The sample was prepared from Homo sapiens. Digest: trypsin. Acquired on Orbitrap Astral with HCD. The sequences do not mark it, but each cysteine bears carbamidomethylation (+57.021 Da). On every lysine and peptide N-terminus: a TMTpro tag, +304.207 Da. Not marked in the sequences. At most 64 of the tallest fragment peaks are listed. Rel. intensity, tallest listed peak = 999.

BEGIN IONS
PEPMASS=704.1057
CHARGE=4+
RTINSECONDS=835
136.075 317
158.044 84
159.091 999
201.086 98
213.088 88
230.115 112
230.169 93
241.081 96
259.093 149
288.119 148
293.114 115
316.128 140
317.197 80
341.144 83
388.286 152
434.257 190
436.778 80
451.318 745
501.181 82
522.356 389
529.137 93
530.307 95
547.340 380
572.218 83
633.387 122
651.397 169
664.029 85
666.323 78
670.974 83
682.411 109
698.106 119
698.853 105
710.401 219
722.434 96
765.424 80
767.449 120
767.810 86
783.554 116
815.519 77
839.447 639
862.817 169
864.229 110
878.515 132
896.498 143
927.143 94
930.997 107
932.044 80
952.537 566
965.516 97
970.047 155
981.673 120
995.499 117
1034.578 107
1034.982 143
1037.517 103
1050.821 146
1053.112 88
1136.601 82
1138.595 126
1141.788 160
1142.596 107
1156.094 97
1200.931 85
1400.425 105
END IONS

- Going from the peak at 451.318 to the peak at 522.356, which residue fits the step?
  The residue matching the gap of 71.038 is alanine (A), residue mass 71.037.

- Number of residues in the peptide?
  18 residues.

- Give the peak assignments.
  imm. Y = 136.075; imm. W = 159.091; AE internal = 201.086; TQ internal = 230.115; EE-H2O internal = 241.081; EE internal = 259.093; SAE internal = 288.119; YE internal = 293.114; WE internal = 316.128; y3-H2O++ = 317.197; b1 = 434.257; y1 = 451.318; y2 = 522.356; b2 = 547.340; y3-H2O = 633.387; y3 = 651.397; a3 = 682.411; b3 = 710.401; y4 = 722.434; b4 = 839.447; y6 = 896.498; b5 = 952.537; b6 = 1138.595

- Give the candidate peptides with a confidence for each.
  ELYELWEEYETQSSAEAK
Match probability: 0.99